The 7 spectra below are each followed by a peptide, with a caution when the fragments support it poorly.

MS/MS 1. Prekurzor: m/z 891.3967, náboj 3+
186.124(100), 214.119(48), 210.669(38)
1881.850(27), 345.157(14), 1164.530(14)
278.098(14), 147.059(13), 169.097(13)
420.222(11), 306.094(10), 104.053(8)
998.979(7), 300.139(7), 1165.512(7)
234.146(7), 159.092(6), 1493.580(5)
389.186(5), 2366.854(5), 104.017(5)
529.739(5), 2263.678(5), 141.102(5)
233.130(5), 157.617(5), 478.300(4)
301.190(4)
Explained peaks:
234.146 → y2
420.222 → y3
1164.530 → y9
1881.850 → y15
214.119 → b2
345.157 → b3
186.124 → a2
278.098 → int MC[+71.0371]-CO
306.094 → int MC[+71.0371]
104.053 → immonium M
159.092 → immonium W
Hits: {"NVMC[+71.0371]ASNPYQSEIHSEVYEWSK": "very likely"}

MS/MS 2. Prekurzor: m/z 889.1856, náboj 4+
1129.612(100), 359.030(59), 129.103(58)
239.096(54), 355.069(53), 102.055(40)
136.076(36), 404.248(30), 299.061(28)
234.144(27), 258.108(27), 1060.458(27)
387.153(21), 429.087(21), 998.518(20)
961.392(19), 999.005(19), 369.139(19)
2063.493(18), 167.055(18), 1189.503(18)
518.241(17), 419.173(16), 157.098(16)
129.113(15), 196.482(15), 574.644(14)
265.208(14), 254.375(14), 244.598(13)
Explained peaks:
234.144 → y2
404.248 → y4
1129.612 → y12
157.098 → b3^2
961.392 → b8
1060.458 → b9
1189.503 → b10
129.103 → y1-H2O
369.139 → int EQE-H2O
387.153 → int EQE
419.173 → int PC[+71.0371]F
518.241 → int PC[+71.0371]FV
102.055 → immonium E
136.076 → immonium Y
Hits: {"SPKESC[+71.0371]EEVEQELGYPC[+71.0371]FVKPANLGSSVGISK": "toss-up"}

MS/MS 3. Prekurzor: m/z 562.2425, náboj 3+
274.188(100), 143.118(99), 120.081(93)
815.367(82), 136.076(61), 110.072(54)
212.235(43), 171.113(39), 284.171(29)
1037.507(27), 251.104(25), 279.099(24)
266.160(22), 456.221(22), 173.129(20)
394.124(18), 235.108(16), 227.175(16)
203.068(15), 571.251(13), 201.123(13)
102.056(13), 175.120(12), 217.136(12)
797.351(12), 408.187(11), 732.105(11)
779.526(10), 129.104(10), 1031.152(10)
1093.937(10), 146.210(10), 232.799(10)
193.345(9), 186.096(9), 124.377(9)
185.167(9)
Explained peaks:
284.171 → y2
456.221 → y4
571.251 → y5
815.367 → y7
408.187 → y7^2
201.123 → b2
129.104 → y1-H2O
266.160 → y2-H2O
797.351 → y7-H2O
173.129 → a2
203.068 → int SD
251.104 → int DY-CO
279.099 → int DY
394.124 → int DYD
102.056 → immonium E
110.072 → immonium H
120.081 → immonium F
136.076 → immonium Y
Hits: {"LSDYDFEPFDGDHK": "very likely"}
Calculated mass: 1683.7053 Da

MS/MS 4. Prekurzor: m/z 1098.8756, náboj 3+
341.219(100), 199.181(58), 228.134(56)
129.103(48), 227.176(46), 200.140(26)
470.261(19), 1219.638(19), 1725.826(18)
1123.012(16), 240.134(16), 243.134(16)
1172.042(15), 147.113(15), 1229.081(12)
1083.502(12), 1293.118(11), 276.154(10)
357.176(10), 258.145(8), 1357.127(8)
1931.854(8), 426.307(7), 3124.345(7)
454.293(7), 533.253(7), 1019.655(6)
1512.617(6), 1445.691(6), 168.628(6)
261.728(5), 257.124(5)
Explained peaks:
147.113 → y1
276.154 → y2
533.253 → y4
1172.042 → y19^2
227.176 → b2
341.219 → b3
129.103 → y1-H2O
258.145 → y2-H2O
199.181 → a2
200.140 → int LN-CO
228.134 → int LN
243.134 → int LE
257.124 → int QQ
357.176 → int NLE
470.261 → int LNLE
Hits: {"ILNLEQQLVLEAFQSEYNQTRDEQEEK": "very likely"}
Calculated mass: 3293.6052 Da

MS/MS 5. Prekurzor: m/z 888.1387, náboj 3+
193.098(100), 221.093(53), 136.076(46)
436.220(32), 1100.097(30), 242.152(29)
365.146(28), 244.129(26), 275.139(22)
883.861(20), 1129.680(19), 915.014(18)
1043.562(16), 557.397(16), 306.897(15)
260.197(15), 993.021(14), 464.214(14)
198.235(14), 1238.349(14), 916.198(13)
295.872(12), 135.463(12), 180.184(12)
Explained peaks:
260.197 → y2
557.397 → y5
915.014 → y16^2
1043.562 → y18^2
1100.097 → y19^2
221.093 → b2
365.146 → b4
464.214 → b5
193.098 → a2
436.220 → a5
242.152 → int LQ
244.129 → int SGV
136.076 → immonium Y
Hits: {"GYSGVLQEVC[+71.0371]GIQSHEPLHAIILK": "very likely"}

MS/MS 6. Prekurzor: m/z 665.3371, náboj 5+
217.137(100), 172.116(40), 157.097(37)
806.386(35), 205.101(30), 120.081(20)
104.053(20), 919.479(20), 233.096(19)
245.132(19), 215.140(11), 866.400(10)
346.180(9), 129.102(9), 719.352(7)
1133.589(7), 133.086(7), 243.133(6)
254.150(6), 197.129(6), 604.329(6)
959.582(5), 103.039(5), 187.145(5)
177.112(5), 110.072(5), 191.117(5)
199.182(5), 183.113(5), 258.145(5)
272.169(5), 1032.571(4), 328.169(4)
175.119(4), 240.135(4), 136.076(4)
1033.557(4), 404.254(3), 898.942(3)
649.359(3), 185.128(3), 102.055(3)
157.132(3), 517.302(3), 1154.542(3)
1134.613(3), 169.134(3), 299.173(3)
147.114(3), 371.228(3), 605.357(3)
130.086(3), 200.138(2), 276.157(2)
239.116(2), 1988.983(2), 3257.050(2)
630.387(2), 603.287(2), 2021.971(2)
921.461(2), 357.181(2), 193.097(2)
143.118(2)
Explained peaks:
147.114 → y1
276.157 → y2
404.254 → y3
604.329 → y5
806.386 → y7
919.479 → y8
1032.571 → y9
1133.589 → y10
921.461 → y16^2
245.132 → b2
346.180 → b3
719.352 → b6
129.102 → y1-H2O
130.086 → y1-NH3
258.145 → y2-H2O
328.169 → b3-H2O
217.137 → a2
157.132 → int AL-CO
185.128 → int AL
187.145 → int IT-CO
197.129 → int IT-H2O
205.101 → int TM-CO
215.140 → int IT
233.096 → int TM
239.116 → int TH
243.133 → int LE
299.173 → int NAL
357.181 → int LEN
102.055 → immonium E
104.053 → immonium M
110.072 → immonium H
Hits: {"MITMLENALTHPEHTIDELTLISDAEKEK": "very likely"}
Calculated mass: 3321.6472 Da

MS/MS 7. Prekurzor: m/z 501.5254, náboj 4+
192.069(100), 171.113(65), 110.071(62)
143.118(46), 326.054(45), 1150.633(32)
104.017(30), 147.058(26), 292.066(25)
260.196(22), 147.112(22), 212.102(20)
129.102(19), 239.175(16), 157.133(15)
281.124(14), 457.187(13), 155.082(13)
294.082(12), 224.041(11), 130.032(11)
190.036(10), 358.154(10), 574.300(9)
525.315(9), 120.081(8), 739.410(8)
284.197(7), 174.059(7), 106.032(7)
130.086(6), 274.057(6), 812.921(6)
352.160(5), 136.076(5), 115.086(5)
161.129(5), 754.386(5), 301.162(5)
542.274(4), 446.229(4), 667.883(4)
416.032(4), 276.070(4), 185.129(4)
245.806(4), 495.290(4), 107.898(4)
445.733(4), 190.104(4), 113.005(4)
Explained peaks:
147.112 → y1
260.196 → y2
525.315 → y4
1150.633 → y10
667.883 → y12^2
171.113 → b2
284.197 → b3
495.290 → b6
129.102 → y1-H2O
130.086 → y1-NH3
143.118 → a2
212.102 → int PGG
301.162 → int GSR
457.187 → int PGGC[+71.0371]A
110.071 → immonium H
Hits: {"VALPGGC[+71.0371]AIGSRPIDQHLK": "very likely"}

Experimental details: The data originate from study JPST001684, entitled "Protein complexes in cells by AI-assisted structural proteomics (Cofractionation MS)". The sample analysed here came from Bacillus subtilis subsp. subtilis str. 168. Digestion was done with trypsin. For these measurements the instrument was Q Exactive.